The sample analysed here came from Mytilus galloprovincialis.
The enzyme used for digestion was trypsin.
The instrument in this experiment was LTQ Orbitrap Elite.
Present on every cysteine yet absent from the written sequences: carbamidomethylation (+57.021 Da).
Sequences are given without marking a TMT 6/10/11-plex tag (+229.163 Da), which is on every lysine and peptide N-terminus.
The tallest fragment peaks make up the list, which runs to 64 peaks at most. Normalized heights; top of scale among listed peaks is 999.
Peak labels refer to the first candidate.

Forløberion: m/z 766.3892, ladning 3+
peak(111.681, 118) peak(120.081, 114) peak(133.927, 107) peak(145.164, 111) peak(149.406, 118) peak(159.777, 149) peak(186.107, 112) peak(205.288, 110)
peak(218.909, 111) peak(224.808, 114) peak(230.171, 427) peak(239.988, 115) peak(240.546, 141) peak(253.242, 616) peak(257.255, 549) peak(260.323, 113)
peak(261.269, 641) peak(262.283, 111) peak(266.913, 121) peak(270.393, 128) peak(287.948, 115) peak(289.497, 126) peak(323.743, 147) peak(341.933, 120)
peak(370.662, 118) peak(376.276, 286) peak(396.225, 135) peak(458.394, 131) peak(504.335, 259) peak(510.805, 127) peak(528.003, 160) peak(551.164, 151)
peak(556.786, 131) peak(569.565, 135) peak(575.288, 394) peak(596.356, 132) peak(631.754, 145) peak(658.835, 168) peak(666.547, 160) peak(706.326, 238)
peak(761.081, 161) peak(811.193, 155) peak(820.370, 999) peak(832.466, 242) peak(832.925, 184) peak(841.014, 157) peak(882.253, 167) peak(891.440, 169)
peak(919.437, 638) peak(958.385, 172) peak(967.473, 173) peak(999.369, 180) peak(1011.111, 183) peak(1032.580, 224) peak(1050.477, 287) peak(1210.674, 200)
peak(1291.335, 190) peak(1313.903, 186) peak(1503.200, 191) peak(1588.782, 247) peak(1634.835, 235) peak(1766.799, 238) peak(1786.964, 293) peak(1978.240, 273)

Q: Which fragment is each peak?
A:
  376.276 y(1)
  504.335 y(2)
  832.466 y(5)
  1032.580 y(7)
  575.288 b(3)
  706.326 b(4)
  820.370 b(5)
  919.437 b(6)
  1050.477 b(7)
  891.440 a(6)
  230.171 cleaved tag

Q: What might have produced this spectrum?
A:
* ESEMNVMQSSLEQAQK | near certain, 99%